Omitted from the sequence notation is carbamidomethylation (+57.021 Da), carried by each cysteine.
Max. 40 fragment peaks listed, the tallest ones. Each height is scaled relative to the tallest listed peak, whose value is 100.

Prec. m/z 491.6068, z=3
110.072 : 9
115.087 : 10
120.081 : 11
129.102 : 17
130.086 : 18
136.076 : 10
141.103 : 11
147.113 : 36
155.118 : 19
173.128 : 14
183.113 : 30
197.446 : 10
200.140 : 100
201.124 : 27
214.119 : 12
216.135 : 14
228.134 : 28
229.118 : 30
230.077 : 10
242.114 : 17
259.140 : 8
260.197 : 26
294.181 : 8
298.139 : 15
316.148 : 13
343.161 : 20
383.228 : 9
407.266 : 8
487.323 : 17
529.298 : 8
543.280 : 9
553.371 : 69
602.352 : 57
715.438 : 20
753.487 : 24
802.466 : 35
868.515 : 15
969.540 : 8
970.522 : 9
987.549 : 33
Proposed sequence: N(+0.98)ITRGQSLDNLIK (prob. 90%); else NITRGQ(+0.98)SLDNLIK (prob. 5%)
PTMs: deamidation on N1
Chemical formula: C62H109N19O22
Calculated mass: 1471.7995 Da
Precursor error: -0.6 ppm
Share of listed intensity explained: 45%
Protein: Sciellin (SCEL, O95171)
Peak assignments (best match): y1-H2O at 129.102, y1-NH3 at 130.086, y1 at 147.113, a2 at 201.124, b2 at 229.118, y2 at 260.197, internal SLD-H2O at 298.139, internal SLD at 316.148, internal LDN at 343.161, y4 at 487.323, y5 at 602.352, y6 at 715.438, y7 at 802.466, y9-H2O at 969.540, y9-NH3 at 970.522, y9 at 987.549

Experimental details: The analysed material came from Homo sapiens. Sample conditions: material: saliva; clinical group: healthy; fraction: 4. Peptides were produced with trypsin as the protease. The spectra were recorded with HCD fragmentation.